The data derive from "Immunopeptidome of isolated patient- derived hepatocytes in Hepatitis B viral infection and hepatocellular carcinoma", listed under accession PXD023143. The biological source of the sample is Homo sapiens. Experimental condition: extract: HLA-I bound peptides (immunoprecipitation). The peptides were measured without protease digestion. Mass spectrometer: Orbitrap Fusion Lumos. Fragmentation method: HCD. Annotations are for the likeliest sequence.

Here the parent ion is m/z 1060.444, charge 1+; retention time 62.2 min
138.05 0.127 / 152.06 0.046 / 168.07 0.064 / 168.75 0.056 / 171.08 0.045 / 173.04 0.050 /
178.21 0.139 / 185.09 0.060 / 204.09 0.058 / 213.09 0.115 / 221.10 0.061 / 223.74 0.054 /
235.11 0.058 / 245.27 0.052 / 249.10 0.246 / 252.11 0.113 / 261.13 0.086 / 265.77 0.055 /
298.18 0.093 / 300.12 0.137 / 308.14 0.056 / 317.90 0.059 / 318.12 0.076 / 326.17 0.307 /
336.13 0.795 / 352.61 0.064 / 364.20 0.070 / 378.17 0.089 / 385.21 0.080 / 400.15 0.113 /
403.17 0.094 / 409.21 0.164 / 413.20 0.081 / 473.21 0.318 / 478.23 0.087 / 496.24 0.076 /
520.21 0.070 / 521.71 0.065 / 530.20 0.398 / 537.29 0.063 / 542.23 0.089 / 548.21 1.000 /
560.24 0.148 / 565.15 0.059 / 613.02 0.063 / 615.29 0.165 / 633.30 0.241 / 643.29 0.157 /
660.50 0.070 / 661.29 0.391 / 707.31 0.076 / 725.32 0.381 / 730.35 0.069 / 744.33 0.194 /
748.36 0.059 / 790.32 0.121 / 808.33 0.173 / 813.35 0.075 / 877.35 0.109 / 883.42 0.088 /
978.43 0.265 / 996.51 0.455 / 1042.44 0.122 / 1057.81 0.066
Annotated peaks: {"y(3) +M(+15.99)SF": 400.15, "y(6) +PDL": 725.32, "b(2) +(-17.03)-QH": 249.10, "b(3) +S": 336.13, "b(5) +PD": 548.21, "b(6) +L": 661.29, "b(7) +M(+15.99)": 808.33, "y(2)-H2O": 235.11, "y(6)-H2O": 707.31, "y(7)-CH4SO": 748.36, "b(5)-H2O": 530.20, "b(6)-H2O": 643.29, "b(7)-CH4SO": 744.33, "b(7)-H2O": 790.32, "b(8)-H2O": 877.35, "a(2)": 221.10, "a(3)": 308.14, "a(6)": 633.30, "parent-H2O": 1042.44, "SP internal": 185.09, "PD internal": 213.09, "LM(+15.99) internal": 261.13, "SPD internal": 300.12, "PDL internal": 326.17, "SPDL internal": 413.20, "PDLM(+15.99) internal": 473.21, "PDLM(+15.99)S internal": 560.24}
Possible peptides:
- (-17.03)-QHSPDLM(+15.99)SF 0.99
Modifications: cyclisation to pyroglutamate on the N-terminus and oxidation on M7
Theoretical neutral mass: 1059.4331 Da
Protein match: E3 ubiquitin-protein ligase FANCL (FANCL, Q9NW38)
Observed mass: 1059.437 Da
Order not shown by the fragments: Q1-H2, P4-D5, S8-F9